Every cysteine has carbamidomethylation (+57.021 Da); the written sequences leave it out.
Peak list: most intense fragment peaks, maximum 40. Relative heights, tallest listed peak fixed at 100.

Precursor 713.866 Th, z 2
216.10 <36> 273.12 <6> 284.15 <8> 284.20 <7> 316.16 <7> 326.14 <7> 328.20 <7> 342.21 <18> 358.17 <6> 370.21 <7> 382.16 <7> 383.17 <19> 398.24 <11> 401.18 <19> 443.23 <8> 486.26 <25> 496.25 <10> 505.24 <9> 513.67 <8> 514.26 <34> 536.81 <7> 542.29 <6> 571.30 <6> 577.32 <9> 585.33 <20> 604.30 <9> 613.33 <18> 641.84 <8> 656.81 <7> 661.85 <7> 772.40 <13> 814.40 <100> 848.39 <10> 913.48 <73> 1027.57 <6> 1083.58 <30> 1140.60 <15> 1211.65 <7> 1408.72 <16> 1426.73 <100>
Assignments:
y7	814.40
prec	1426.73
y8	913.48
b3	216.10
b7	514.26
y10	1083.58
a7	486.26
a8	585.33
b6-H2O	383.17
b6	401.18
b8	613.33
y11	1140.60
b7-H2O	496.25
y13(2+)	641.84
b5-H2O	326.14
y10(2+)	542.29
int. TGAQ	358.17
What it could be:
1. SGAAGGLVTGAQFYK, almost certain, 99%
Chemical formula: C64H99N17O20
Calculated monoisotopic mass: 1425.7252 Da
Explained intensity: 73%
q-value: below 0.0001
Protein: Uncharacterized protein (Amuc_2114, B2UPP5)
Order not shown by the fragments: S1-G2, T9-K15

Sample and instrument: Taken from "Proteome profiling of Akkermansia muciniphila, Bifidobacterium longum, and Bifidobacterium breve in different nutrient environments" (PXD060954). Biological source: Akkermansia muciniphila ATCC BAA-835. Conditions of this sample: strain: ATCC BAA-835; treatment: monoculture; medium: BHI base medium; material: cell pellet; time: 24 h. Proteins were cut into peptides with trypsin. The instrument used was timsTOF Pro.